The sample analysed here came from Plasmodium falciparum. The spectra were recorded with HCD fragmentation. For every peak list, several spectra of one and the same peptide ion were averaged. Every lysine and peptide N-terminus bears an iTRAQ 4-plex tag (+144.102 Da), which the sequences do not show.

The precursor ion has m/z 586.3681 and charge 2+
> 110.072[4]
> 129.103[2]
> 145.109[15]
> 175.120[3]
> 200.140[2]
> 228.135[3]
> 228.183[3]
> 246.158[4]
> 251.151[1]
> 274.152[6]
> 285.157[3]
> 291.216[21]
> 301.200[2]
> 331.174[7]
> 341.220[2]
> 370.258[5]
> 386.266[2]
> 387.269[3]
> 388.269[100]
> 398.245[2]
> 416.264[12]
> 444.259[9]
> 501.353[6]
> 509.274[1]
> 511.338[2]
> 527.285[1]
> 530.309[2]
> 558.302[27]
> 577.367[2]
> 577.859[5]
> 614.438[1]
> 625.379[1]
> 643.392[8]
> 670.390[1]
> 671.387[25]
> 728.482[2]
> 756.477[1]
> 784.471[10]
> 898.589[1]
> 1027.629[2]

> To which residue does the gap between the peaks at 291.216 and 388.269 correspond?
The two peaks differ by 97.053; this matches proline (P), residue mass 97.053.

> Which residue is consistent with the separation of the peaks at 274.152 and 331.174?
The spacing comes out at 57.022. That corresponds to glycine (G), residue mass 57.021.

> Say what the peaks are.
y(1) at 291.216, y(2) at 388.269, y(3) at 501.353, y(4) at 614.438, y(5) at 728.482, y(7) at 898.589, b(1) at 274.152, b(2) at 331.174, b(3) at 444.259, b(4) at 558.302, b(5) at 671.387, b(6) at 784.471, y(2)-H2O at 370.258, a(1) at 246.158, a(3) at 416.264, a(4) at 530.309, a(5) at 643.392, a(6) at 756.477, prec-H2O 2+ at 577.367, prec-NH3 2+ at 577.859, IN-CO internal at 200.140, IN internal at 228.135, GIN internal at 285.157, INL internal at 341.220, GINL internal at 398.245, tag ion at 145.109

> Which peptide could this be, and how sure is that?
EGINLIPK, probability 0.99

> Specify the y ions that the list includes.
y1, y2, y3, y4, y5 and y7.

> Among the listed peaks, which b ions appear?
b1, b2, b3, b4, b5 and b6.